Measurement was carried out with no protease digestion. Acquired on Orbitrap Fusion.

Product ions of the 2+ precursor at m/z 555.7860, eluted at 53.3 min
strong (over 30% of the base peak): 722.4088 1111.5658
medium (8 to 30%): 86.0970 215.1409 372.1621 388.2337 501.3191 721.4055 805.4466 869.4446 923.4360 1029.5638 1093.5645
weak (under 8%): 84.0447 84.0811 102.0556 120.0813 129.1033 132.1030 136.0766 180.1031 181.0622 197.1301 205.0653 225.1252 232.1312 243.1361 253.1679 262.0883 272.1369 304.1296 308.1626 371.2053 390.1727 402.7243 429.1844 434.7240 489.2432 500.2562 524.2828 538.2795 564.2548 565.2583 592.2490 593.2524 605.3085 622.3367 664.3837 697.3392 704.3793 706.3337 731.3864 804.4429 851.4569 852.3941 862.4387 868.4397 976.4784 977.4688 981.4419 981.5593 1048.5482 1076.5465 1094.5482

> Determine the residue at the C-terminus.
Valine (V).

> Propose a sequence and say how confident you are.
ELM[Oxidation]GYIRNV
Reliability: almost certain, 99%

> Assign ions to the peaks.
501.32 y4, 721.41 y6, 388.23 y3, 372.16 b3-H2O, 86.10 imm(L/I), 215.14 a2, 664.38 y5, 243.14 b2, 429.18 b4-H2O, 136.08 imm(Y), 84.04 imm(E-H2O), 592.25 b5-H2O, 804.44 y7-CH4SO, 102.06 a1, 434.72 y7^2+, 390.17 b3, 232.13 y2, 868.44 y7, 402.72 y7-CH4SO^2+, 704.38 y6-NH3, 371.21 y3-NH3, 225.13 b2-H2O

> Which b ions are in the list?
b2 and b3.

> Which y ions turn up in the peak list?
y2, y3, y4, y5, y6 and y7.

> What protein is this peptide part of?
Focadhesin (FOCAD, Q5VW36), residues 1646 to 1654.